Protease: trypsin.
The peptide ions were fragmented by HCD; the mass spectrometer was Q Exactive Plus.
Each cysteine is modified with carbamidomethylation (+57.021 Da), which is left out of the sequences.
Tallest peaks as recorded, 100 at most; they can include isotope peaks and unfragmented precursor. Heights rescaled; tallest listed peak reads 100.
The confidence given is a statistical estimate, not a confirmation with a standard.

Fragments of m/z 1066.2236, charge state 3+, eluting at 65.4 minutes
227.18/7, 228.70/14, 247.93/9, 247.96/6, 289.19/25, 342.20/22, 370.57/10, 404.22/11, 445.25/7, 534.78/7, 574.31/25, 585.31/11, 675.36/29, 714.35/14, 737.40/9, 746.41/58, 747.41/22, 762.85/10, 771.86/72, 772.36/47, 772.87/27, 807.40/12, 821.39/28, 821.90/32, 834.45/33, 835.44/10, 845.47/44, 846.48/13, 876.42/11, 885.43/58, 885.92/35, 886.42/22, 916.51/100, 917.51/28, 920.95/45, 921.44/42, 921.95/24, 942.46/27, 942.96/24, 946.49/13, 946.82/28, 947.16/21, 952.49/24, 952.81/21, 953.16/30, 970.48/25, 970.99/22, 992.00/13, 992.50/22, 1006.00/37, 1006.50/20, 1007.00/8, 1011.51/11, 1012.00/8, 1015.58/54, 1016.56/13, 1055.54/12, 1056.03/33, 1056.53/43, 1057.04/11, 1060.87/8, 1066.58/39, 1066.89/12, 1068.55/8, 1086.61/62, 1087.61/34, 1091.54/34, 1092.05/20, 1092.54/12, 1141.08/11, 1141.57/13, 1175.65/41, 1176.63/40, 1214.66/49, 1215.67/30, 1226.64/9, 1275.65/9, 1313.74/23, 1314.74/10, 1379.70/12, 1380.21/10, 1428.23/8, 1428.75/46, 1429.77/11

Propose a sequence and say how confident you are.
LLDPPLHEFLPHTEEDVQAVAVATGLDAAK [99%]

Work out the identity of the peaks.
916.51 y10; 1086.61 y12; 746.41 y8; 1015.58 y11; 1214.66 y13; 845.47 y9; 1056.53 b18++ isotope; 1175.65 b10; 1087.61 y12 isotope; 1091.54 b19++; 1056.03 b18++; 1215.67 y13 isotope; 675.36 y7; 917.51 y10 isotope; 942.46 b16++; 289.19 y3; 574.31 y6; 942.96 b16++ isotope; 952.49 y27+++; 1313.74 y14; 747.41 y8 isotope; 992.50 b17++ isotope; 342.20 b3; 952.81 y27+++ isotope; 1092.05 b19++ isotope; 992.00 b17++; 846.48 y9 isotope; 1379.70 y26++; 1057.04 b18++ 2nd isotope; 1141.08 b20++; 404.22 y4; 1011.51 y20++; 1314.74 y14 isotope; 1380.21 y26++ isotope; 737.40 PLHEFL internal; 1428.23 y27++; 227.18 b2